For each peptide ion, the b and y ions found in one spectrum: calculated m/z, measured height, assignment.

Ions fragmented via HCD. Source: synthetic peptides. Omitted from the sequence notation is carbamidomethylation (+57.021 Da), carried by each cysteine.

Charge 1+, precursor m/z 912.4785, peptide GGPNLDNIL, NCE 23
212.103/160 <b3+>
245.186/21 <y2+>
326.146/225 <b4+>
359.229/45 <y3+>
439.230/2009 <b5+>
474.256/102 <y4+>
554.257/2354 <b6+>
587.340/365 <y5+>
668.300/1454 <b7+>
701.383/25 <y6+>
781.384/10000 <b8+>
798.436/1791 <y7+>
855.457/62 <y8+>

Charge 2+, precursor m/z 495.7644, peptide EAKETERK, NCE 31
147.113/3171 <y1+>
303.214/1070 <y2+>
331.677/622 <y5++>
395.725/7510 <y6++>
422.712/7231 <b7++>
431.243/4736 <y7++>
458.225/927 <b4+>
533.304/5713 <y4+>
662.347/10000 <y5+>
790.442/5093 <y6+>
844.416/2078 <b7+>

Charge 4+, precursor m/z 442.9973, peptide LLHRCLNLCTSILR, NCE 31
175.119/3633 <y1+>
201.147/273 <y3++>
227.175/9712 <b2+>
288.203/5674 <y2+>
303.169/351 <b7+++>
340.687/274 <b5++>
364.234/345 <b3+>
375.202/321 <y6++>
397.229/613 <b6++>
401.287/5200 <y3+>
431.744/382 <y7++>
454.250/10000 <b7++>
488.319/4614 <y4+>
488.766/462 <y8++>
510.792/3545 <b8++>
545.308/1537 <y9++>
589.367/2759 <y5+>
590.808/553 <b9++>
680.366/213 <b5+>
749.397/131 <y6+>
793.450/385 <b6+>
907.493/966 <b7+>
1020.577/493 <b8+>

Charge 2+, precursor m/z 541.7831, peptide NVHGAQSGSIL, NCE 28
132.102/2883 <y1+>
214.119/157 <b2+>
245.186/3228 <y2+>
304.151/53 <b6++>
332.218/122 <y3+>
347.667/315 <b7++>
351.178/637 <b3+>
376.178/601 <b8++>
389.239/80 <y4+>
408.199/231 <b4+>
419.694/3489 <b9++>
476.236/479 <b10++>
479.236/676 <b5+>
604.330/60 <y6+>
607.295/1604 <b6+>
694.327/603 <b7+>
751.348/1296 <b8+>
838.380/10000 <b9+>
869.448/115 <y9+>
951.464/2028 <b10+>

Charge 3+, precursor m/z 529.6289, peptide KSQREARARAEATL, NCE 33
132.102/1163 <y1+>
233.150/500 <y2+>
428.741/390 <b7++>
479.775/10000 <y9++>
500.294/228 <b4+>
544.296/209 <y10++>
622.347/116 <y11++>
629.337/3062 <b5+>
660.367/107 <y6+>
677.869/222 <b12++>
686.376/106 <y12++>
729.892/254 <y13++>
731.405/222 <y7+>

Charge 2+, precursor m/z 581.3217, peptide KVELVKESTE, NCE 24
148.060/1461 <y1+>
228.171/3193 <b2+>
249.108/2006 <y2+>
336.140/938 <y3+>
357.213/1634 <b3+>
457.271/437 <b8++>
465.183/679 <y4+>
470.297/1993 <b4+>
507.795/2070 <b9++>
569.366/5116 <b5+>
593.278/4861 <y5+>
692.346/3180 <y6+>
697.461/1042 <b6+>
805.430/2815 <y7+>
826.503/904 <b7+>
913.535/960 <b8+>
934.473/10000 <y8+>
1014.583/286 <b9+>
1033.541/5904 <y9+>

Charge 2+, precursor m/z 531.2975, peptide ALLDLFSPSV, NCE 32
118.086/2358 <y1+>
185.128/3982 <b2+>
205.118/4092 <y2+>
302.171/10000 <y3+>
389.203/5132 <y4+>
413.239/2920 <b4+>
526.324/2159 <b5+>